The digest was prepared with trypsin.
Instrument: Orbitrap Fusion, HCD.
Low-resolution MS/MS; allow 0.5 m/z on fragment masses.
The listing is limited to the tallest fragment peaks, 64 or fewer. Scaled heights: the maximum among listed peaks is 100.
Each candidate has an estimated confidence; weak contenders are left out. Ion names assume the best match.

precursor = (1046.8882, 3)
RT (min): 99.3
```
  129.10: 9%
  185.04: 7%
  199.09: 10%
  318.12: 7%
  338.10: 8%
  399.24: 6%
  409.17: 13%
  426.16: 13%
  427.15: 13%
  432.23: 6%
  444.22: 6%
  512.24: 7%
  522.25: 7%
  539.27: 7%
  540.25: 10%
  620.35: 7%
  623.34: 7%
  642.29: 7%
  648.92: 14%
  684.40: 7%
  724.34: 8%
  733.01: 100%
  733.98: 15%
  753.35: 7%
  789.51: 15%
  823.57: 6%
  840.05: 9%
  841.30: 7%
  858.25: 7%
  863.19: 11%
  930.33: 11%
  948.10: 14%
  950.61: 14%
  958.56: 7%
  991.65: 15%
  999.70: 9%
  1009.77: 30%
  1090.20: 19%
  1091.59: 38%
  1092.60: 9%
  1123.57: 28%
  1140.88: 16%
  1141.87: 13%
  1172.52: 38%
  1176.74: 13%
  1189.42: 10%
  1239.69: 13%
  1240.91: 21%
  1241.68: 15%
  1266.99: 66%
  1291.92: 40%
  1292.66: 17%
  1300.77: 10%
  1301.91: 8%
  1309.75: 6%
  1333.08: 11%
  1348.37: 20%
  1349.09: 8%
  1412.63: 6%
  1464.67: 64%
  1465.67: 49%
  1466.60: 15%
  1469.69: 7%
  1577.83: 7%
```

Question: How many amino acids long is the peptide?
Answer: Peptide length = 32 residues.

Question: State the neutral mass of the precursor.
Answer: Result 3137.643 Da; calc: (m/z − 1.00728) × 3.

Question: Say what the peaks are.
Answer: y14²⁺ at 733.01 | y14 at 1464.67 | y14 13C at 1465.67 | y25²⁺ at 1291.92 | y21²⁺ at 1091.59 | y26²⁺ at 1348.37 | y15²⁺ at 789.51 | y19²⁺ at 991.65 | b21²⁺ at 950.61 | y12²⁺ at 648.92 | y18²⁺ at 948.10 | y11 at 1239.69 | b6-NH3 at 427.15 | y23²⁺ at 1176.74 | b6-H2O at 426.16 | y8 at 930.33 | y16²⁺ at 863.19 | b7-NH3 at 540.25 | y1-H2O at 129.10 | y11²⁺ at 620.35 | b10-NH3 at 841.30 | b10 at 858.25 | y30²⁺ at 1469.69 | y3 at 318.12 | b7-H2O at 539.27 | y13²⁺ at 684.40 | b2-NH3 at 185.04 | y15 at 1577.83 | y4 at 432.23 | y28²⁺ at 1412.63 | b6 at 444.22

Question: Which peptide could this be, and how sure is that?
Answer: SNGGGALTEAVSLSGLFIPAGPIVQVRDNNGK
P(correct): 0.99
Not ruled out: nothing close

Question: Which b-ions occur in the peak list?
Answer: b6, b10 and b21.